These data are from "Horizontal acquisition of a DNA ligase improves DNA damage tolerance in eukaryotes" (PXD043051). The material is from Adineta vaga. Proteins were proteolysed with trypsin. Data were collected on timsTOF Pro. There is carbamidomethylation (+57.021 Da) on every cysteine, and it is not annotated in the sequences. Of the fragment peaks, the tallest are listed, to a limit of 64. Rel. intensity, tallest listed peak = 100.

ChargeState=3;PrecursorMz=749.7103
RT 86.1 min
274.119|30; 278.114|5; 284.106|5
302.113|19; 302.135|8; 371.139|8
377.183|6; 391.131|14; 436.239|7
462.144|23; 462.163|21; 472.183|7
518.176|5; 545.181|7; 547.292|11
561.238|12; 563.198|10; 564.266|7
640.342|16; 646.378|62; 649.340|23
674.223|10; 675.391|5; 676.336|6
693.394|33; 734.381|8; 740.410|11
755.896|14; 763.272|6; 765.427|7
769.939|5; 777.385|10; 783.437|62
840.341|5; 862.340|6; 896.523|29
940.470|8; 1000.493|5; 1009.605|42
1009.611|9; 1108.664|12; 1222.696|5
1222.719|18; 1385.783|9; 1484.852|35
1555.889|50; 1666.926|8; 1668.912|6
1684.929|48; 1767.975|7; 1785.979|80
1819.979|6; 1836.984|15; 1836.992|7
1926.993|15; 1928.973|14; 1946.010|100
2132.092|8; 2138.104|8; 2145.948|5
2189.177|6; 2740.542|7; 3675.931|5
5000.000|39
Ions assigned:
274.12: a2
278.11: int(YN)
284.11: b2-H2O
302.11: b2
302.14: int(TEA)
377.18: int(VYN)
391.13: int(CTE)
436.24: y4
462.14: b3
462.16: int(CTEA)
545.18: b4-H2O
563.20: b4
646.38: y6
649.34: y17+++
674.22: b5-H2O
693.39: y12++
763.27: b6
765.43: y7-H2O
769.94: y14-NH3++
783.44: y7
862.34: b7
896.52: y8
1009.61: y9
1108.66: y10
1222.72: y11
1385.78: y12
1484.85: y13
1555.89: y14
1666.93: y15-H2O
1684.93: y15
1767.98: y16-H2O
1785.98: y16
1928.97: y17-NH3
1946.01: y17
2132.09: y18
ID: DWCTEAVYNVLIHPITTSK (0.99)
Mods: only the fixed ones
Molecular formula: C101H155N25O31S
Error: +2.2 ppm
Share of listed intensity explained: 75%
Neutral mass: 2246.109 Da
Stretches of unproven order: P14-I15, T16-K19